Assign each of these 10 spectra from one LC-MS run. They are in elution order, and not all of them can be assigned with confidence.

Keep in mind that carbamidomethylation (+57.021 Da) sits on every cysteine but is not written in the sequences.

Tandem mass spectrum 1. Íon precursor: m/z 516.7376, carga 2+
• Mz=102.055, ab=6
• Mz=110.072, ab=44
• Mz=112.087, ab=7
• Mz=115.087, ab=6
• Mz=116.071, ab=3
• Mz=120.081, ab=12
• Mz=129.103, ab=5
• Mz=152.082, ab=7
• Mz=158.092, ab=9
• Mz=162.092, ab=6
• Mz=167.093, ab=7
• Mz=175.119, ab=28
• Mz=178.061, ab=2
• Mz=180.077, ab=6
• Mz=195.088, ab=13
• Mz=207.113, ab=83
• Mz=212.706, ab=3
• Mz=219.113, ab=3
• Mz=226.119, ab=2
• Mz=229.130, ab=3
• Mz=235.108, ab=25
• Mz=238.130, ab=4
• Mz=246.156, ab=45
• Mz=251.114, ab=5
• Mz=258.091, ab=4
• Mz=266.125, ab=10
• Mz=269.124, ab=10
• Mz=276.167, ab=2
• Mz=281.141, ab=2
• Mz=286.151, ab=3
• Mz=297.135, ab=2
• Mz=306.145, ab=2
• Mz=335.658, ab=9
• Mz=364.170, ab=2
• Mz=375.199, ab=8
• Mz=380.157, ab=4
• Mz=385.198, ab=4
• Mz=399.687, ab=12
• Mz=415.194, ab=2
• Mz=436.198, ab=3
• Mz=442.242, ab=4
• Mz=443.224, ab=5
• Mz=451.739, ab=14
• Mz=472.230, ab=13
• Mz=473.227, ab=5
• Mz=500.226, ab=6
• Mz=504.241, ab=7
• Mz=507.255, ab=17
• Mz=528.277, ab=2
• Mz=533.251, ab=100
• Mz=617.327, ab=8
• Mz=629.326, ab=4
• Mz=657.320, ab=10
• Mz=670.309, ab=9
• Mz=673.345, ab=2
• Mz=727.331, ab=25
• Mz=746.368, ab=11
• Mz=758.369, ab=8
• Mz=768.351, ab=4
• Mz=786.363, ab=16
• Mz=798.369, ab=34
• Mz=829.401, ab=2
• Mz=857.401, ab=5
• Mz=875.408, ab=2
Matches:
#1 SFAGHPCTR (99%)
Calculated mass: 1031.4607 Da
Error: -0.0 ppm
Observed mass: 1031.461 Da
Peaks accounted for: y1+ (175.119), y2+ (276.167), y3+ (436.198), y4+ (533.251), y5+ (670.309), y5++ (335.658), y6+ (727.331), y6++ (364.170), y7+ (798.369), y7++ (399.687), y8++ (473.227), b2+ (235.108), b3+ (306.145), b5+ (500.226), y1-NH3+ (158.092), a2+ (207.113), a5+ (472.230), internal GH-CO (167.093), internal GH (195.088), internal FA (219.113), internal PC (258.091), internal AGH (266.125), imm(H) (110.072), imm(R-NH3) (112.087), imm(F) (120.081)

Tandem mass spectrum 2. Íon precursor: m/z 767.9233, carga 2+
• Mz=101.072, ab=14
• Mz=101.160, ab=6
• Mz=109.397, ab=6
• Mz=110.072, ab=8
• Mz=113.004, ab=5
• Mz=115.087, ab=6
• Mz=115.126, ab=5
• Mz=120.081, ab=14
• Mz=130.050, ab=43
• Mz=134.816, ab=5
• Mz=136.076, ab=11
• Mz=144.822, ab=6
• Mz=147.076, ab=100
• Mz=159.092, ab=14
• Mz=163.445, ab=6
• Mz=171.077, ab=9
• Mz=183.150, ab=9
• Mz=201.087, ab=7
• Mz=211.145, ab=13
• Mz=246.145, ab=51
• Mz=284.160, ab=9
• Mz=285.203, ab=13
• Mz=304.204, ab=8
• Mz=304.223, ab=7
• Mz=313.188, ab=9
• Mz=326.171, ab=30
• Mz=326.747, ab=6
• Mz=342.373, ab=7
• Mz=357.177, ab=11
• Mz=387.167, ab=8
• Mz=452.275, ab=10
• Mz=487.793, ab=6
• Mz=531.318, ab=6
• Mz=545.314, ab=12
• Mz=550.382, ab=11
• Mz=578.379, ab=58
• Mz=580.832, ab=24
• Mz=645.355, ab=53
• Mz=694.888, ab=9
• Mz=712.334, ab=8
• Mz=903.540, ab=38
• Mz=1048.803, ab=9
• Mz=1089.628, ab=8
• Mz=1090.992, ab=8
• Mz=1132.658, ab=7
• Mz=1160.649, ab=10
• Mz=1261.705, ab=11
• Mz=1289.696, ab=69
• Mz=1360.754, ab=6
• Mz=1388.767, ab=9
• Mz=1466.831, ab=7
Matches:
#1 RKPPVPLDWAEVQ (99%)
Calculated mass: 1533.8304 Da
Error: +1.1 ppm
Observed mass: 1533.832 Da
Peaks accounted for: y1+ (147.076), y2+ (246.145), b2+ (285.203), b5+ (578.379), b8+ (903.540), b8++ (452.275), b9+ (1089.628), b9++ (545.314), b10+ (1160.649), b10++ (580.832), b11+ (1289.696), b11++ (645.355), b12+ (1388.767), b12++ (694.888), y1-NH3+ (130.050), y3-H2O+ (357.177), a5+ (550.382), a10+ (1132.658), a11+ (1261.705), internal PL-CO (183.150), internal AE (201.087), internal PL (211.145), internal PLD (326.171), internal WAE (387.167), internal PLDWAE (712.334), imm(Q) (101.072), imm(W) (159.092)

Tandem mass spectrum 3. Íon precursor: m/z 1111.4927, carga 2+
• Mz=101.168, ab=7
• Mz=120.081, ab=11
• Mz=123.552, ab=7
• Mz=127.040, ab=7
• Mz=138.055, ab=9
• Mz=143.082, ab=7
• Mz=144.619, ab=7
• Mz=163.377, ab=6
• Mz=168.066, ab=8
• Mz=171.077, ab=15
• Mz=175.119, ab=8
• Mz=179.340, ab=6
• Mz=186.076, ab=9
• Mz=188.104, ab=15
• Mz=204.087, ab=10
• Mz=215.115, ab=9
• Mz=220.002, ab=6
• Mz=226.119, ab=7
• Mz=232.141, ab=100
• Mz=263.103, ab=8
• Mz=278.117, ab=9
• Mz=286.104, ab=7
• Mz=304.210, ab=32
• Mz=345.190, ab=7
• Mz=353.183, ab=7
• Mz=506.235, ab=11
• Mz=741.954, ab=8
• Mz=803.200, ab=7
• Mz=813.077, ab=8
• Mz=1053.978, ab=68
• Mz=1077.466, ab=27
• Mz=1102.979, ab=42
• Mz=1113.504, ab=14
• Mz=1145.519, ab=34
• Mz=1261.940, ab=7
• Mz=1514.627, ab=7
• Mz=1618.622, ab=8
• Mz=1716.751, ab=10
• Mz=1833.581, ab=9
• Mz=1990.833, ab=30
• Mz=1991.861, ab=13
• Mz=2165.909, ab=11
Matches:
#1 DFSRPQLGEDEFSYGFDGR (90%)
Calculated mass: 2220.9712 Da
Error: -0.2 ppm
Observed mass: 2220.971 Da
Peaks accounted for: y1+ (175.119), y2+ (232.141), y9+ (1077.466), y15+ (1716.751), y18++ (1053.978), b2+ (263.103), b4+ (506.235), b10+ (1145.519), b17+ (1990.833), y2-NH3+ (215.115), precursor-NH3++ (1102.979), internal PQ (226.119), imm(F) (120.081)

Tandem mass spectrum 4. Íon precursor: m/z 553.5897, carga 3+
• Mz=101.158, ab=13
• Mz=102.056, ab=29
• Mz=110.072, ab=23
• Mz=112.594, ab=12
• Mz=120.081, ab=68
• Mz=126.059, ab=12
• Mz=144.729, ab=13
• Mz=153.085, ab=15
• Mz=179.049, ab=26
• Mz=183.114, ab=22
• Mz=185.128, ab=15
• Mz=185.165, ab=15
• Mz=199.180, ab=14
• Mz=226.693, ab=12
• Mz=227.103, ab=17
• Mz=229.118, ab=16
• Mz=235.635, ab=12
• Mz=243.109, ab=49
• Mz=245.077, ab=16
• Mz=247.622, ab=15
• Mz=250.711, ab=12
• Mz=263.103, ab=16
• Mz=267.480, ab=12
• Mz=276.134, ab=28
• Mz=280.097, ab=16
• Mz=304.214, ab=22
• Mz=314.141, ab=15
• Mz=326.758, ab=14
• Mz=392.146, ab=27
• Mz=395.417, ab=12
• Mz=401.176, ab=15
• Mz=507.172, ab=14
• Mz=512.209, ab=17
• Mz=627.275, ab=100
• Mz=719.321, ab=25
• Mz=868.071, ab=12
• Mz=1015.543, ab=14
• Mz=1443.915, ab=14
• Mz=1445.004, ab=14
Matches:
#1 IDFEDVIAEPEGTHS (90%)
Calculated mass: 1657.7471 Da
Error: +0.1 ppm
Observed mass: 1657.747 Da
Peaks accounted for: y2+ (243.109), y4+ (401.176), y6+ (627.275), y6++ (314.141), b2+ (229.118), b6+ (719.321), y5-H2O+ (512.209), internal IA (185.128), internal EP (227.103), internal ED (245.077), internal DF (263.103), internal DFE (392.146), internal DFED (507.172), imm(E) (102.056), imm(H) (110.072), imm(F) (120.081)

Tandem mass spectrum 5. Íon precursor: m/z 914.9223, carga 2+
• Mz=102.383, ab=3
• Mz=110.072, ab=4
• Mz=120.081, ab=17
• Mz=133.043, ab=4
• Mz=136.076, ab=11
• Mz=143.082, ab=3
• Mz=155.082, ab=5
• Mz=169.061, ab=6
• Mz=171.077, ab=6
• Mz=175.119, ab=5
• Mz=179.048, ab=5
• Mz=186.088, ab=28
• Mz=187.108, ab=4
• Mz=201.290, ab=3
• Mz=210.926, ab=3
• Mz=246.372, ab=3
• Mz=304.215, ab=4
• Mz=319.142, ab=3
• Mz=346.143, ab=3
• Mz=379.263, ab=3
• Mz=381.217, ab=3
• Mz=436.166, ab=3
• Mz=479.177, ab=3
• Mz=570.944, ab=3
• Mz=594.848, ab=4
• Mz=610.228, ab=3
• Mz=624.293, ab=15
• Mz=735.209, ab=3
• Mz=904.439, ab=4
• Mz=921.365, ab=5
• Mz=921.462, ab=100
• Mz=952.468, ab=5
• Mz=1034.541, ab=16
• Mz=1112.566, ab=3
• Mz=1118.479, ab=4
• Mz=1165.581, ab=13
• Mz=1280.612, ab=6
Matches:
#1 GQFSEDMIPTVGFNMR (90%)
Calculated mass: 1827.8284 Da
Error: +0.9 ppm
Observed mass: 1827.830 Da
Peaks accounted for: y1+ (175.119), y5+ (624.293), y8+ (921.462), y9+ (1034.541), y10+ (1165.581), y11+ (1280.612), b2+ (186.088), y8-NH3+ (904.439), b2-NH3+ (169.061), internal GFN (319.142), internal FSED (479.177), imm(F) (120.081)

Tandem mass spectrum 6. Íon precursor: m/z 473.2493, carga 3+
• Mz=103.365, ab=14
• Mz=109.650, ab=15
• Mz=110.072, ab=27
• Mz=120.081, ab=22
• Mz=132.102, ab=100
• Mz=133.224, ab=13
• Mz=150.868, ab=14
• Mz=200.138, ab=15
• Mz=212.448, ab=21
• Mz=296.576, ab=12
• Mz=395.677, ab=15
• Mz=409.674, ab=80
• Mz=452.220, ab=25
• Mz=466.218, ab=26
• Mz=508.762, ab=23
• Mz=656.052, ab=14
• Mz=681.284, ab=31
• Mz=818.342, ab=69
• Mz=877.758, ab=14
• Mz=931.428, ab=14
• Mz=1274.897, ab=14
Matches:
#1 DEDHIAHIIELL (85%)
Calculated mass: 1416.7249 Da
Error: +0.8 ppm
Observed mass: 1416.726 Da
Peaks accounted for: y1+ (132.102), b6+ (681.284), b7+ (818.342), b7++ (409.674), b8+ (931.428), b8++ (466.218), imm(H) (110.072)

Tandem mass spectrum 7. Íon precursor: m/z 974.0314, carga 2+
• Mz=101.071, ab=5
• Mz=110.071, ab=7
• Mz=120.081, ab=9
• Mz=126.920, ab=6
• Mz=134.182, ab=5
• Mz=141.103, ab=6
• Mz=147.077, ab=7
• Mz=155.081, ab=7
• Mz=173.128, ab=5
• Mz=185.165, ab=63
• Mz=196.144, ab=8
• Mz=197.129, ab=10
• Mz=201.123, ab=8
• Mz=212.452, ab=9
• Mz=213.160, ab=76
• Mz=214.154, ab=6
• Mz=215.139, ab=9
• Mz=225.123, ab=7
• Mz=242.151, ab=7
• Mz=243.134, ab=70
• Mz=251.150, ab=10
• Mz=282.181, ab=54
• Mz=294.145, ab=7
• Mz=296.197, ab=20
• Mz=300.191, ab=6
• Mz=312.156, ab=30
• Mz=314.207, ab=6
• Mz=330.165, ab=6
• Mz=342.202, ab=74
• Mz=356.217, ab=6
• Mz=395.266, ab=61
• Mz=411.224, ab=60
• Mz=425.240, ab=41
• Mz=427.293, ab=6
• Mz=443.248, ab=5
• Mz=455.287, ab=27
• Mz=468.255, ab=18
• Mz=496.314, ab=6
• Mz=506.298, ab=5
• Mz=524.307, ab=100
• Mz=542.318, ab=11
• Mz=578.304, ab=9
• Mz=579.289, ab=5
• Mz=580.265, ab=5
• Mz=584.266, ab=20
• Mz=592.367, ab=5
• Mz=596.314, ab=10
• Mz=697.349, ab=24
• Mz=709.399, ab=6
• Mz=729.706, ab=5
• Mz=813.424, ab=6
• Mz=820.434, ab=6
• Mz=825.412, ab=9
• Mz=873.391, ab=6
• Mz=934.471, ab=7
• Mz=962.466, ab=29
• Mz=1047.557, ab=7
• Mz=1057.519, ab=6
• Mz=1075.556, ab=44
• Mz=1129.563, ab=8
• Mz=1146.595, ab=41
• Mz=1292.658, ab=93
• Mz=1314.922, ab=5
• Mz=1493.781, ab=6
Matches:
#1 VLELSIPASAEQIQHLAGA (99%)
Calculated mass: 1946.0473 Da
Error: +0.5 ppm
Observed mass: 1946.048 Da
Peaks accounted for: y2+ (147.077), y5+ (468.255), y6+ (596.314), y7+ (709.399), y13+ (1292.658), b2+ (213.160), b3+ (342.202), b4+ (455.287), b5+ (542.318), y6-NH3+ (579.289), y8-NH3+ (820.434), b5-H2O+ (524.307), a2+ (185.165), a3+ (314.207), a4+ (427.293), internal LS-CO (173.128), internal LS (201.123), internal QI-CO (214.154), internal LE-CO (215.139), internal LE-H2O (225.123), internal QI (242.151), internal LE (243.134), internal HL (251.150), internal IPA (282.181), internal ELS-H2O (312.156), internal ELS (330.165), internal LEL (356.217), internal LELS (443.248), internal PASAEQ (584.266), imm(Q) (101.071), imm(H) (110.071)

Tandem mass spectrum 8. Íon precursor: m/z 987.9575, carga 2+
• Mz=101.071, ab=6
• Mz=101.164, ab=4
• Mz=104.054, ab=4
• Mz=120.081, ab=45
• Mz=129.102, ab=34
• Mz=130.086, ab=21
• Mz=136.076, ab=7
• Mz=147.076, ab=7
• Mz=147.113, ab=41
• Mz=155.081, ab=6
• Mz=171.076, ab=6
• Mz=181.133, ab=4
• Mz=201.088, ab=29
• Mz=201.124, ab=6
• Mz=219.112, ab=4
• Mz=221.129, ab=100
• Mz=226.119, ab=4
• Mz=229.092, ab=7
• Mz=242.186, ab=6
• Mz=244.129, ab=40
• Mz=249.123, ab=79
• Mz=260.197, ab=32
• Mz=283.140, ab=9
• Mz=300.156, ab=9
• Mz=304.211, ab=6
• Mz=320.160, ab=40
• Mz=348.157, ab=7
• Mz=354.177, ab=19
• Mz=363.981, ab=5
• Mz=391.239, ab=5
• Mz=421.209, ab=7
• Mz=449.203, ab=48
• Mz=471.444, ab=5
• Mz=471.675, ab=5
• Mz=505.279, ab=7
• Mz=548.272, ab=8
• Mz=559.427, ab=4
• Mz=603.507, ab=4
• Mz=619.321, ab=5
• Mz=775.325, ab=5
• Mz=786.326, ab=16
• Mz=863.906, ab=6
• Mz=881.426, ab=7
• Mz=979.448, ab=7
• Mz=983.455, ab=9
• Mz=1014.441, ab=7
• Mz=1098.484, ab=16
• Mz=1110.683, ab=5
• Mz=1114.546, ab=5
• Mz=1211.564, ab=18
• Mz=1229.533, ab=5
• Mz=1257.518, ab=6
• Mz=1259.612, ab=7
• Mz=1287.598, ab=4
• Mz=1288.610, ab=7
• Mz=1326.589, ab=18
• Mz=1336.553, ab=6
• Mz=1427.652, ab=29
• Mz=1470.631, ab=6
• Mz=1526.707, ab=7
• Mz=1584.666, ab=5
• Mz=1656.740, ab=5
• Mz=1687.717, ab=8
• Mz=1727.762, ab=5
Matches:
#1 TFAEVTDLDNEVNNMLK plus a sodium ion in place of a proton (+21.982 Da), site not determined (90%)
Observed mass: 1973.900 Da
Peaks accounted for: y1+ (147.113), y2+ (260.197), y3+ (391.239), y4+ (505.279), y5+ (619.321), y8+ (983.455), y9+ (1098.484), y10+ (1211.564), y11+ (1326.589), y12+ (1427.652), y13+ (1526.707), y15++ (863.906), b2+ (249.123), b3+ (320.160), b4+ (449.203), b5+ (548.272), b11+ (1257.518), b13+ (1470.631), b14+ (1584.666), y1-H2O+ (129.102), y1-NH3+ (130.086), y2-H2O+ (242.186), a2+ (221.129), a4+ (421.209), a11+ (1229.533), precursor-NH3++ (979.448), internal AE (201.088), internal VT (201.124), internal FA (219.112), internal NN (229.092), internal AEV (300.156), internal FAE (348.157), imm(M) (104.054), imm(F) (120.081)

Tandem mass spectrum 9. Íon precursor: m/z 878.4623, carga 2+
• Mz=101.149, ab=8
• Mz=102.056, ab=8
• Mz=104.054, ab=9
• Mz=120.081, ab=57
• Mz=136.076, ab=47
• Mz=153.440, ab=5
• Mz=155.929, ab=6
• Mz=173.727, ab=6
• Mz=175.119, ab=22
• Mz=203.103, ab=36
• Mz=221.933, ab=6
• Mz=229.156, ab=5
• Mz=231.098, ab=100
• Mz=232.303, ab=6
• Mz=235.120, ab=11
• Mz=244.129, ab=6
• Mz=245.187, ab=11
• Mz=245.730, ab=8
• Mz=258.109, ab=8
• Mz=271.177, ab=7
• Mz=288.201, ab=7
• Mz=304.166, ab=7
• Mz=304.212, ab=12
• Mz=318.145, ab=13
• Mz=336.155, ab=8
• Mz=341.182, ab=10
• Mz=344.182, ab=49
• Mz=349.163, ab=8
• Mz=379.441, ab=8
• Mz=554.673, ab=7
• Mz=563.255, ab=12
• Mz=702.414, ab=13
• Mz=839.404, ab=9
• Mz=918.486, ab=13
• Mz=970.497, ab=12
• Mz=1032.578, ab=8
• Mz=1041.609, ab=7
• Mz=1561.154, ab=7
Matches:
#1 TELLTLDPHNVDYLL (55%)
Observed mass: 1754.910 Da
Peaks accounted for: y2+ (245.187), y8+ (970.497), b2+ (231.098), b3+ (344.182), a2+ (203.103), internal PH (235.120), internal PHN (349.163), internal PHNVD (563.255), imm(E) (102.056), imm(Y) (136.076)

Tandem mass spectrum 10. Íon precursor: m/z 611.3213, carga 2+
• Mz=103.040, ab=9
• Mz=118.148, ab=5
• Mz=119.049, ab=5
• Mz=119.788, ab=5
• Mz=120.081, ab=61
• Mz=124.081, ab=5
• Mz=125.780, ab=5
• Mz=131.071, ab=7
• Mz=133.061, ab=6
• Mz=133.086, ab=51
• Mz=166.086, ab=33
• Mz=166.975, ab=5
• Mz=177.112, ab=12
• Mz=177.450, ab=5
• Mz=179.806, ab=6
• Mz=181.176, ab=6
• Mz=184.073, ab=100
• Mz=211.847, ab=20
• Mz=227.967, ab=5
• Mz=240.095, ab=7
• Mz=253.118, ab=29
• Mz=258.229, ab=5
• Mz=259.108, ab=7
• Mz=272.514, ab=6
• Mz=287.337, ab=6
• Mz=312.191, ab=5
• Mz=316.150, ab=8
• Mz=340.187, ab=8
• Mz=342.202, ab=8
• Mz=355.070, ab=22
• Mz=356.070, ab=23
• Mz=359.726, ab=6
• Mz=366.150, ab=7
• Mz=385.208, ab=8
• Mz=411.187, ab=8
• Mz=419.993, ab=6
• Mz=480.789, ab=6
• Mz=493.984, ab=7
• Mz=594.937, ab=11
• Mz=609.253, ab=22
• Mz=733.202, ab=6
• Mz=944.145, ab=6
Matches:
#1 EVLATPSLSASF (70%)
Observed mass: 1220.628 Da
Peaks accounted for: y1+ (166.086), y2+ (253.118), y4+ (411.187), b3+ (342.202), internal PSLS (385.208), imm(F) (120.081)

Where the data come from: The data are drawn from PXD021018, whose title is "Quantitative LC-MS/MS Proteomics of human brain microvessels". Organism: Homo sapiens. Sample details: material: brain microvessels; extract: tryptic peptides (FASP). Proteolysis: trypsin. Acquired on Q Exactive HF with HCD.